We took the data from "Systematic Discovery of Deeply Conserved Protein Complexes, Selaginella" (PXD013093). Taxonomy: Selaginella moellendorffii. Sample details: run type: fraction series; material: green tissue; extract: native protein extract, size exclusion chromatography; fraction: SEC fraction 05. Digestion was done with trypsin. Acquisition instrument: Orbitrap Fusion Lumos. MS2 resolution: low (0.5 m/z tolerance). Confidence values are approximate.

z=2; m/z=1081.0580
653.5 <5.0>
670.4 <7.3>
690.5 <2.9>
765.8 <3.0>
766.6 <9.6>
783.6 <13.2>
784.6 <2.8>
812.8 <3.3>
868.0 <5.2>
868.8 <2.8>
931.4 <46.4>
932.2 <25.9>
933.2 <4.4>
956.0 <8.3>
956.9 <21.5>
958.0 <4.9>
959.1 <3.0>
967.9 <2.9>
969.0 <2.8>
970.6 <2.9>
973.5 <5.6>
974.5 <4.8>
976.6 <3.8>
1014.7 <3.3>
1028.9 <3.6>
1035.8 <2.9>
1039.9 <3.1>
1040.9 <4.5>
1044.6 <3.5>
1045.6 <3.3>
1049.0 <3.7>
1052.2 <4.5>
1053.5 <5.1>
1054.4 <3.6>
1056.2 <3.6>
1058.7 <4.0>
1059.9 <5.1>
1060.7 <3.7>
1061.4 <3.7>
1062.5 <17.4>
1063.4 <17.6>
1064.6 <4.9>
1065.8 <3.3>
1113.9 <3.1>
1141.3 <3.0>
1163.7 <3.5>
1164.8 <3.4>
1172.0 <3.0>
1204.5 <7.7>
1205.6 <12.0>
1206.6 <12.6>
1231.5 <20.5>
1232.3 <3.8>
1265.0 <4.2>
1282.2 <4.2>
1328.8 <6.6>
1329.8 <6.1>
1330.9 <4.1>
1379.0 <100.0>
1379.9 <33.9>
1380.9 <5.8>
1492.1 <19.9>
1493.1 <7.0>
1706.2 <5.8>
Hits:
1) IDNIDVIPNNESFLTLSEK (fairly high)
PTMs: none
Precursor error: +3.0 ppm
Order not shown by the fragments: I1-I4, D5-V6, P8-F13, L14-K19
Ions assigned: 690.5 y6 | 1379.0 y12 | 1492.1 y13 | 1706.2 y15 | 670.4 b6 | 783.6 b7 | 1035.8 y9-18 | 653.5 b6-17 | 766.6 b7-17 | 976.6 b9-18 | 784.6 b7 isotope | 1379.9 y12 isotope | 1493.1 y13 isotope